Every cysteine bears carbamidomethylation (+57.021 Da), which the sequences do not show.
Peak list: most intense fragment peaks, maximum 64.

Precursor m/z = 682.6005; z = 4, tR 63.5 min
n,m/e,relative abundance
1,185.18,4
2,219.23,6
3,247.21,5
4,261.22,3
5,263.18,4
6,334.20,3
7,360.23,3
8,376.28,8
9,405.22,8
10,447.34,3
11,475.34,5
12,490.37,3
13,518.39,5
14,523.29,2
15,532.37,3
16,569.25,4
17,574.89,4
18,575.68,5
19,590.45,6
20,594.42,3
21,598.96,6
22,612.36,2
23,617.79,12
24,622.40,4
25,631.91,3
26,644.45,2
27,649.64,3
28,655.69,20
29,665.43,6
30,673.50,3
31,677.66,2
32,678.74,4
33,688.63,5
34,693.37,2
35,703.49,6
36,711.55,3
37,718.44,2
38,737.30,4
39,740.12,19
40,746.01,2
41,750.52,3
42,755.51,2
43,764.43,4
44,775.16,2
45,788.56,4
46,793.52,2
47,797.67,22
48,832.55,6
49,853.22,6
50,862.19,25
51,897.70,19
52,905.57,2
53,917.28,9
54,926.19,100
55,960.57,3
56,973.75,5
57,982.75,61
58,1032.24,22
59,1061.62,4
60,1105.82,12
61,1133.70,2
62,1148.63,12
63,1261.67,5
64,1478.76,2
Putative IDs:
  AAFDIFVLGAEDGCISTKELGKVMR (99%)
Elemental formula: C120H195N31O37S2; Precursor mass error: -1.6 ppm; Matched intensity: 73%
Labelled peaks: 405.22 = y3 or b4, 518.39 = b5, 590.45 = y5, 617.79 = y17+++, 655.69 = y18+++, 665.43 = b6, 703.49 = y6, 711.55 = y12++, 740.12 = y13++, 764.43 = b7, 797.67 = y14++, 832.55 = y7, 862.19 = y15++, 897.70 = y16++, 917.28 = y17-H2O++, 926.19 = y17++, 960.57 = y8, 982.75 = y18++, 1032.24 = y19++, 1061.62 = y9, 1105.82 = y20++, 1148.63 = y10, 1261.67 = y11, 1478.76 = y13

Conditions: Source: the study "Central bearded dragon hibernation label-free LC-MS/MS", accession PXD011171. The sample derives from Pogona vitticeps. Proteins were subjected to digestion with trypsin. For these measurements the instrument was Orbitrap Fusion Lumos. Fragment m/z values are accurate only to about 0.5.